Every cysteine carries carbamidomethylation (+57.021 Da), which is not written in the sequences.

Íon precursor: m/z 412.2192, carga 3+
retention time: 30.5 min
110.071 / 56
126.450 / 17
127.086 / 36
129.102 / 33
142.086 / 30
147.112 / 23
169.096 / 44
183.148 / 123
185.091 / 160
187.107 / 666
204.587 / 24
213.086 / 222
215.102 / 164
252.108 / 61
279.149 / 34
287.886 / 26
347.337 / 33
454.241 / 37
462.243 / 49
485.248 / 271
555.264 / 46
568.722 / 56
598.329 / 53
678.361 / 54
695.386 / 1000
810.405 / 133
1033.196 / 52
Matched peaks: 147.112 (y1 +K); 485.248 (y4 +HNS); 598.329 (y5 +I); 695.386 (y6 +P); 810.405 (y7 +D); 454.241 (y8²⁺ +P); 215.102 (b2 +DV); 129.102 (y1-H2O); 678.361 (y6-NH3); 187.107 (a2); 185.091 (internal PD-CO); 213.086 (internal PD); 252.108 (internal HN); 462.243 (internal PIHN); 110.071 (Imm-H)
Sequence: DVLPDPIHNSK
Certainty: confident
Not ruled out: nothing close
Calculated monoisotopic mass: 1233.6354 Da; Mass error: +0.3 ppm; Bonds covered: 7 of 10; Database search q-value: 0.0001; Protein's organism: Staphylococcus aureus; Observed mass: 1233.636 Da; Order taken from the database: D1-V2, H8-S10

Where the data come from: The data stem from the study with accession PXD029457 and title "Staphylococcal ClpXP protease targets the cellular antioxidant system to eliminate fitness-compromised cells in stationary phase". Organism of origin: Staphylococcus aureus. 100 µg protein reduced (DTT), alkylated (iodoacetamide), trypsin digested, C18 cleaned; 500 ng on 50 cm PepMap C18 nanoLC, 155 min gradient; Orbitrap Fusion Lumos DDA, HCD, MS1 120k, MS2 30k. Proteolysis: trypsin. Data acquired on Orbitrap Fusion Lumos.